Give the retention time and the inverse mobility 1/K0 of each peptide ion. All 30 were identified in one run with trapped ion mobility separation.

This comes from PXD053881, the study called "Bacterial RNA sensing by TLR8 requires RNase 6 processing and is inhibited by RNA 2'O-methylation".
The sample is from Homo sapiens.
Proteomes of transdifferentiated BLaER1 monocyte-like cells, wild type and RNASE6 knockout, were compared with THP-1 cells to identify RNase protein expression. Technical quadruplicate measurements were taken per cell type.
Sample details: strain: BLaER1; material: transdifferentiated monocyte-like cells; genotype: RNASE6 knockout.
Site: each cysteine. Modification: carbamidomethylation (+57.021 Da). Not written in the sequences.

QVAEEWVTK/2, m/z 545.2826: 28.8 min, 1/K0 0.844
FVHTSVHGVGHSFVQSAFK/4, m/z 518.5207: 38.5 min, 1/K0 0.890
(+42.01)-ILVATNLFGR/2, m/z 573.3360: 90.5 min, 1/K0 0.884
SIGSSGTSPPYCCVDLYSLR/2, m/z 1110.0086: 71.8 min, 1/K0 1.210
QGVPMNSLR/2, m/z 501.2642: 24.7 min, 1/K0 0.837
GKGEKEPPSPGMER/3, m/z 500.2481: 6.7 min, 1/K0 0.729
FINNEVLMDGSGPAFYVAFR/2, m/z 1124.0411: 92.5 min, 1/K0 1.352
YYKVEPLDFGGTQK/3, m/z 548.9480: 50.4 min, 1/K0 0.822
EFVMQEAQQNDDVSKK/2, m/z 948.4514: 28.1 min, 1/K0 1.152
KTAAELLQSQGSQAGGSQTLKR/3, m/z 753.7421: 28.2 min, 1/K0 0.999
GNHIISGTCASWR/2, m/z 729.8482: 26.5 min, 1/K0 0.984
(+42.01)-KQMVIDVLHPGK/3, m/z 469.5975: 50.5 min, 1/K0 0.775
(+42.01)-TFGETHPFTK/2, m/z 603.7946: 35.3 min, 1/K0 0.921
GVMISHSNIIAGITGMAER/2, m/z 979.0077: 73.1 min, 1/K0 1.191
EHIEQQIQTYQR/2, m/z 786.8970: 23.2 min, 1/K0 1.001
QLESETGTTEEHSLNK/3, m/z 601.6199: 13.4 min, 1/K0 0.890
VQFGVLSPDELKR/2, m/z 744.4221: 58.9 min, 1/K0 1.041
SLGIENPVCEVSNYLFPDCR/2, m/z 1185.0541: 90.3 min, 1/K0 1.242
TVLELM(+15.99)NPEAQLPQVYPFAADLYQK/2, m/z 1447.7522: 88.6 min, 1/K0 1.430
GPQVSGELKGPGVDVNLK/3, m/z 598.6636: 48.8 min, 1/K0 0.823
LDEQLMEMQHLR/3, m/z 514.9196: 51.2 min, 1/K0 0.817
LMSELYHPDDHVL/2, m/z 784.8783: 59.3 min, 1/K0 1.039
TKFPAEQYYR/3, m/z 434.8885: 27.9 min, 1/K0 0.741
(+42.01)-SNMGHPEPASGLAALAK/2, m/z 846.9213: 51.8 min, 1/K0 1.101
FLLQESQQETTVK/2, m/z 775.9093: 43.3 min, 1/K0 1.034
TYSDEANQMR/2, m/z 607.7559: 12.7 min, 1/K0 0.904
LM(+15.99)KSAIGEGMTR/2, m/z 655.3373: 36.5 min, 1/K0 0.965
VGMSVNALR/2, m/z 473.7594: 34.0 min, 1/K0 0.792
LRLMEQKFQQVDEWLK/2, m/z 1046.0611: 79.1 min, 1/K0 1.185
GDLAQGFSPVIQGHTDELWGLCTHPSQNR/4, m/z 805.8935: 76.2 min, 1/K0 0.960